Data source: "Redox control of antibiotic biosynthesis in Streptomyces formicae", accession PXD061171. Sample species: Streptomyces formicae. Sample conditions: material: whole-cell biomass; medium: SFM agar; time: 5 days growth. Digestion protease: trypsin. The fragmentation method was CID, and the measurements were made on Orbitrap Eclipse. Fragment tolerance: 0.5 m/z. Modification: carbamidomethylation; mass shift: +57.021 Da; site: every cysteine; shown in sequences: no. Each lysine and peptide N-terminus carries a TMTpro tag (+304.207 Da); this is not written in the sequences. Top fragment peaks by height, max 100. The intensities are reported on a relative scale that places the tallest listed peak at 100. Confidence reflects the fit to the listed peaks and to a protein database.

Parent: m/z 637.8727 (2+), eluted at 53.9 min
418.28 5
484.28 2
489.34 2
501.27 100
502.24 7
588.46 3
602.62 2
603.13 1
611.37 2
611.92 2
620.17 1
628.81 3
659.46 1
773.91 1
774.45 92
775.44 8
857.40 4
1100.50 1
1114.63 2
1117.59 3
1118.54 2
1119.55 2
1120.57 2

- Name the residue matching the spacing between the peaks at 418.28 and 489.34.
  The gap comes to 71.06. The residue that fits is alanine (A), residue mass 71.04.

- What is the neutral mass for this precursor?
  1273.731 Da, obtained as 2 × (m/z − 1.00728).

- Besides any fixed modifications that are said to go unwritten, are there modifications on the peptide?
  Modifications to report: none.

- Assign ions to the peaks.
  {"b1": 418.28, "b2": 489.34, "y4": 501.27, "y4 iso1": 502.24, "b3": 588.46, "precursor-H2O²⁺": 628.81, "b4": 659.46, "b5": 774.45, "b5 iso1": 775.44, "y8": 857.40}

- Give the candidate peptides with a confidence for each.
  LAVADPQTR [high]

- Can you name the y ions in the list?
  y4 and y8.

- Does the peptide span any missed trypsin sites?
  There are none.

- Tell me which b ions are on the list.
  b1, b2, b3, b4 and b5.

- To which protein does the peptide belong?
  VWFA domain-containing protein (KY5_2810, A0A291Q8F1), residues 119 to 127.